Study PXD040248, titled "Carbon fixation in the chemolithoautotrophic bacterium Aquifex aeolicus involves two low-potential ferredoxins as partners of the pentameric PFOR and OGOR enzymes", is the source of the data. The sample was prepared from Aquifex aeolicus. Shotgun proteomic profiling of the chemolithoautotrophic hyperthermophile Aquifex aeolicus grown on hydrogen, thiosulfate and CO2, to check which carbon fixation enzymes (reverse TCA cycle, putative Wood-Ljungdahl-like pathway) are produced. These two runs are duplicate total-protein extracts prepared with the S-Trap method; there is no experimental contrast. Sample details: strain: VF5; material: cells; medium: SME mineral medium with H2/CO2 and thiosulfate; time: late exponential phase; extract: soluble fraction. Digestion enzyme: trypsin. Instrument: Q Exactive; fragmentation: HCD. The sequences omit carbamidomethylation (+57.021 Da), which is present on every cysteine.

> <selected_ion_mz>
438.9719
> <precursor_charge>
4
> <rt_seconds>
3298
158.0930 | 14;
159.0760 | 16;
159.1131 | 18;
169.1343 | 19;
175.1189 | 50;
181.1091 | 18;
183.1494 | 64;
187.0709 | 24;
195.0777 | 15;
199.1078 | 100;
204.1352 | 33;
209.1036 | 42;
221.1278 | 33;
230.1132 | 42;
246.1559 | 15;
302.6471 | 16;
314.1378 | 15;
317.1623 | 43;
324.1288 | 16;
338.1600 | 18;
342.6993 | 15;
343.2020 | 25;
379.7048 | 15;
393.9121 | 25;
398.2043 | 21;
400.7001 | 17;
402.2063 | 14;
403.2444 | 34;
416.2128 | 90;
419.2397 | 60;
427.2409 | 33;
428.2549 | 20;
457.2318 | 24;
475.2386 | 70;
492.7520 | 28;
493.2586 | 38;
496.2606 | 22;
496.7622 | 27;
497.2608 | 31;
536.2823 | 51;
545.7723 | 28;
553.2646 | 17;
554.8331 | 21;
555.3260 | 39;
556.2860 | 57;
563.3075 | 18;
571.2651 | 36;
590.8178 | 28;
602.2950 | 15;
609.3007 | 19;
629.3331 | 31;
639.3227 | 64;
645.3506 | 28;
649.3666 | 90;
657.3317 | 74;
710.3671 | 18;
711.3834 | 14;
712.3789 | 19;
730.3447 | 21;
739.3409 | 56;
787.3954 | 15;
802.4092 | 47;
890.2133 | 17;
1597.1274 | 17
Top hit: RVNGETFPIDAHPN[Deamidated]GK
Conf.: 95%
Could also be: none
Modified residues: deamidation on N14; Chemical formula: C76H117N23O25; Error: -0.3 ppm; Matched intensity: 29%; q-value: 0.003; Protein match: Aldehyde dehydrogenase (aldH1, O66573)
Interpreted peaks: 204.1352: y2, 416.2128: y4, 553.2646: y5, 739.3409: y7, 475.2386: y9 2+, 317.1623: y9 3+, 427.2409: b4, 556.2860: b5, 657.3317: b6, 398.2043: y4-H2O, 639.3227: b6-H2O, 629.3331: a6, 324.1288: int(DAH)